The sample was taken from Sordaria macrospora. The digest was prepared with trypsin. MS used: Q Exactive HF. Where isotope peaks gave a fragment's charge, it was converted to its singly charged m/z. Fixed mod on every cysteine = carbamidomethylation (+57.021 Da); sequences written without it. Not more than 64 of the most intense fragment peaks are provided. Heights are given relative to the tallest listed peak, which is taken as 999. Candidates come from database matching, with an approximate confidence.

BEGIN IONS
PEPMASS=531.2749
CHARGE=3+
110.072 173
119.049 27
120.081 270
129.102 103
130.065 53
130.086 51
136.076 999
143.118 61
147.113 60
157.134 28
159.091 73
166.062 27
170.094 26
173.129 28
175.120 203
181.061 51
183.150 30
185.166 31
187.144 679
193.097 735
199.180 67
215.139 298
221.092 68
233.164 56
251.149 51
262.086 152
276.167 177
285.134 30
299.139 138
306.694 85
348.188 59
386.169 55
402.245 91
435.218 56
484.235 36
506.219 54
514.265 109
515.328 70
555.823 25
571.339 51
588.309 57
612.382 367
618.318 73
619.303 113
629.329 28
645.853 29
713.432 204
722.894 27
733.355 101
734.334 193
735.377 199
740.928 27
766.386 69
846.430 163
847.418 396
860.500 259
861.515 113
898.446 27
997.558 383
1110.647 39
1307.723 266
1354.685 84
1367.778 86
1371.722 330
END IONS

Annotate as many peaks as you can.
y1 +R = 175.120 | y3 +QV = 402.245 | y4 +L = 515.328 | y5 +P = 612.382 | y5(2+) = 306.694 | y6 +T = 713.432 | y7 +F = 860.500 | y8 +H = 997.558 | y9 +I = 1110.647 | y9(2+) = 555.823 | y11 +NM(ox) = 1371.722 | b2 +GY = 221.092 | y11-64 = 1307.723 | y11-17 = 1354.685 | a2 = 193.097 | int(IH) = 251.149 | int(NM(ox)) = 262.086 | int(HF) = 285.134 | immonium H = 110.072 | immonium F = 120.081 | immonium Y = 136.076

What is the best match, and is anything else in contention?
GYNM(ox)IHFTPLQVR
Assignment confidence: confident, 99%

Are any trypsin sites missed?
No site was missed.

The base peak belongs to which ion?
The signal at m/z 136.076 corresponds to immonium Y, namely the immonium ion of tyrosine.